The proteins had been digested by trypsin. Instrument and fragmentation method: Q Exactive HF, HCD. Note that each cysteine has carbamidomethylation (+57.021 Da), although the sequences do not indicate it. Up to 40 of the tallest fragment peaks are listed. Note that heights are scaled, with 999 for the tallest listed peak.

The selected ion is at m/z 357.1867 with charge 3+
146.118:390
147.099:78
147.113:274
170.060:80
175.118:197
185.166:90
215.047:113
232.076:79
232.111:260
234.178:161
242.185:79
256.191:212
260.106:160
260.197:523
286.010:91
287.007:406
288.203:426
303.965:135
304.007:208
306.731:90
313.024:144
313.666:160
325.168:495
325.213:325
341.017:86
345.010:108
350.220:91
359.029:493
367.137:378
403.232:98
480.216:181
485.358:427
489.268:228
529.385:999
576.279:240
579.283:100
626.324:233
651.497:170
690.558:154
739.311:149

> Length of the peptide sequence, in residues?
The peptide has 10 residues.

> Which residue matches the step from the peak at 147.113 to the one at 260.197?
A difference of 113.084 is observed; it matches leucine or isoleucine (L/I), residue mass 113.084.

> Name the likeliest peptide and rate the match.
ACVIHGGDLK
Confidence: near certain
Lower-ranked matches: nothing close

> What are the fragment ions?
147.113 y1 | 232.076 b2 | 242.185 y2-H2O | 260.197 y2 | 313.666 y6^2 | 489.268 y5 | 626.324 y6

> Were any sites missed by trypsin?
None were missed.

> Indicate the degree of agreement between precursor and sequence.
Since the calculated m/z is 357.1868, the error works out to -0.3 ppm.

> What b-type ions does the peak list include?
b2.